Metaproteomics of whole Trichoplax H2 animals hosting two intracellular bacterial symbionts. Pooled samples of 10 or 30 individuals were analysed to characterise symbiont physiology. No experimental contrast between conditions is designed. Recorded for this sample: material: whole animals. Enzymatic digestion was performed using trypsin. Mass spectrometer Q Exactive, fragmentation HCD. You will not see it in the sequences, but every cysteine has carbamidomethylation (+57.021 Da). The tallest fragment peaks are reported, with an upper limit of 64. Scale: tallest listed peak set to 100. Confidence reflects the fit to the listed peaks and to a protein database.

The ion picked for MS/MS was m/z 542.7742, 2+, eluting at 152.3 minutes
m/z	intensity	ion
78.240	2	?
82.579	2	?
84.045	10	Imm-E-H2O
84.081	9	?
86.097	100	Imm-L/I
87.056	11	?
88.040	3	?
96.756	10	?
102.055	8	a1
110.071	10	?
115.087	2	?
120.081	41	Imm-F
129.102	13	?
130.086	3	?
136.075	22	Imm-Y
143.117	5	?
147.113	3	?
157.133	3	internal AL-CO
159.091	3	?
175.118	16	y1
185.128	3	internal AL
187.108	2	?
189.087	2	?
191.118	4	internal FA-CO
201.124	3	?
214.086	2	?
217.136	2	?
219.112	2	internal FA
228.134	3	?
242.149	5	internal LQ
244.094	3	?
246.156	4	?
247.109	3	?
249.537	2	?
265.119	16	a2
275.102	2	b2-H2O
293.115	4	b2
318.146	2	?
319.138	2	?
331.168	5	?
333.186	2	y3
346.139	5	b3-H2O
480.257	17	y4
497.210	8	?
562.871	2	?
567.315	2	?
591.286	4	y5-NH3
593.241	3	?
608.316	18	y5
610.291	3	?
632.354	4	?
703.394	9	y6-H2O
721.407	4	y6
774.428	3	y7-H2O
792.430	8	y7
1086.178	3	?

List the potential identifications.
EYALQFASR (confidence 99%)

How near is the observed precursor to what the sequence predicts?
That is an error of -1.0 ppm, since the calculated m/z is 542.7747.